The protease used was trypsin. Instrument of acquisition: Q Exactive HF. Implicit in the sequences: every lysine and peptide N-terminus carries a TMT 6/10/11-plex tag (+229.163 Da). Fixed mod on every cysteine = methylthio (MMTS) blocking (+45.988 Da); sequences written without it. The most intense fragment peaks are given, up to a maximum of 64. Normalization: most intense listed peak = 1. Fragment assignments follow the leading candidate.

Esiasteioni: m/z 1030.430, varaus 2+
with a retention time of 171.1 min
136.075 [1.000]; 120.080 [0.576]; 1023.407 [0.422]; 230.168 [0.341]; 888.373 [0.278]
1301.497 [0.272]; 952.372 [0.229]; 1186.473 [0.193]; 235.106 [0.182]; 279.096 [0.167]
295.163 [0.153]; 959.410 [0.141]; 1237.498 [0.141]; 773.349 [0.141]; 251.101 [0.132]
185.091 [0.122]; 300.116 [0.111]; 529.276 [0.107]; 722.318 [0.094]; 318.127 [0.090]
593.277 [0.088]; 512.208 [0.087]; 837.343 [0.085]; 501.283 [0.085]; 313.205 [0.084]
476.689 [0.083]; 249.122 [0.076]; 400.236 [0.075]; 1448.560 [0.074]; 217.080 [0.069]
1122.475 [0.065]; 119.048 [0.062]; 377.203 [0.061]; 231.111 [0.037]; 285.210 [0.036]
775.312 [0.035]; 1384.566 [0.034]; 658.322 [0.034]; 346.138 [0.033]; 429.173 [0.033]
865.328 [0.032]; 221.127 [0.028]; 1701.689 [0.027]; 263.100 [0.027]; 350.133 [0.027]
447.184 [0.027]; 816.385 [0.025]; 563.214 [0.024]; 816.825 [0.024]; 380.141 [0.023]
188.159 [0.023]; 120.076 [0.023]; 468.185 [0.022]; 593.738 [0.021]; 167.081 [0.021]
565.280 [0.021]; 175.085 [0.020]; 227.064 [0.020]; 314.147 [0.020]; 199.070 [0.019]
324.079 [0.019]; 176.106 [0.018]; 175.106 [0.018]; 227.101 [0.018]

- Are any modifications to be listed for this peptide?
  Yes. Modification entry: oxidation on M1.

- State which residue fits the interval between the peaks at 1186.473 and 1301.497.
  The peaks are 115.024 apart, matching aspartate (D) with residue mass 115.027.

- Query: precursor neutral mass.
  It comes to 2058.845 Da, via (m/z − 1.00728) × 2.

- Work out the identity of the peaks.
  295.16	y2
377.20	b1
593.28	b3
722.32	b4
837.34	b5
952.37	b6
1023.41	b7
1186.47	b8
1301.50	b9
1448.56	b10
400.24	b2-CH4SO
529.28	b3-CH4SO
658.32	b4-CH4SO
773.35	b5-CH4SO
888.37	b6-CH4SO
959.41	b7-CH4SO
1122.48	b8-CH4SO
1237.50	b9-CH4SO
1384.57	b10-CH4SO
1701.69	b13-CH4SO
565.28	a3
199.07	internal SE-H2O
217.08	internal SE
221.13	internal FT-CO
231.11	internal FT-H2O
235.11	internal AY
249.12	internal FT
251.10	internal YD-CO
263.10	internal DF
279.10	internal YD
300.12	internal TTD-H2O
318.13	internal TTD
350.13	internal DAY
380.14	internal TDY
120.08	imm F
136.08	imm Y
230.17	tag ion

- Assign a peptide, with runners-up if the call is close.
  M[Oxidation]SEEDDAYDFTTDYI
Posterior probability: 99%
Could also be: none in contention

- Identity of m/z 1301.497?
  The peak at m/z 1301.497 comes from b9, that is, the first 9 residues (MSEEDDAYD), charge 1+.

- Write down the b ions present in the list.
  b1, b3, b4, b5, b6, b7, b8, b9 and b10.